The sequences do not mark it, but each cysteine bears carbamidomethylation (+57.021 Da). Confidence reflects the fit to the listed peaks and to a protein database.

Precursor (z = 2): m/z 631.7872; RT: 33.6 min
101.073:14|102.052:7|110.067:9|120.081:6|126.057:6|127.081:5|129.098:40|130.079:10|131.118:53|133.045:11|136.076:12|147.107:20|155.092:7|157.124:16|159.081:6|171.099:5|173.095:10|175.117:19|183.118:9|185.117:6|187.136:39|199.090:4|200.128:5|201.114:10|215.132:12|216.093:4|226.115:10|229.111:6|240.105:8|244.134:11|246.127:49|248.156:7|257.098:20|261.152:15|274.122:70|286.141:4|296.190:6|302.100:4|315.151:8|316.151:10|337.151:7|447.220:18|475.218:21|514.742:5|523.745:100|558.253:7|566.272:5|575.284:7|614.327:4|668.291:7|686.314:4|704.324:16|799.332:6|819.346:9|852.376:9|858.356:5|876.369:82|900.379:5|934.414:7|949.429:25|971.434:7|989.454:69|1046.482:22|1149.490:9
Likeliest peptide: LCIGDEQGENK - 99%
Chemical formula: C50H83N15O21S | Theoretical neutral mass: 1261.5609 Da | Error: -0.8 ppm | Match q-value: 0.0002 | Source protein: Lactotransferrin (LTF, P02788) | Protein positions: 525-535 | Specificity: one end was not made by the enzyme | Stretches of unproven order: G8-E9, N10-K11
Explained peaks: 261.152 (y2), 447.220 (y4), 575.284 (y5), 704.324 (y6), 819.346 (y7), 876.369 (y8), 989.454 (y9), 1149.490 (y10), 274.122 (b2), 244.134 (y2-NH3), 558.253 (y5-NH3), 686.314 (y6-H2O), 858.356 (y8-H2O), 971.434 (y9-H2O), 799.332 (b7-NH3), 246.127 (a2), 286.141 (int. IGD), 302.100 (int. GDE), 133.045 (immonium C(cam))

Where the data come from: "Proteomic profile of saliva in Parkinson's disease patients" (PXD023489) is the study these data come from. The origin of the sample is Homo sapiens. Conditions of this sample: material: saliva. Enzyme used for proteolysis: trypsin. Acquisition instrument: Q Exactive.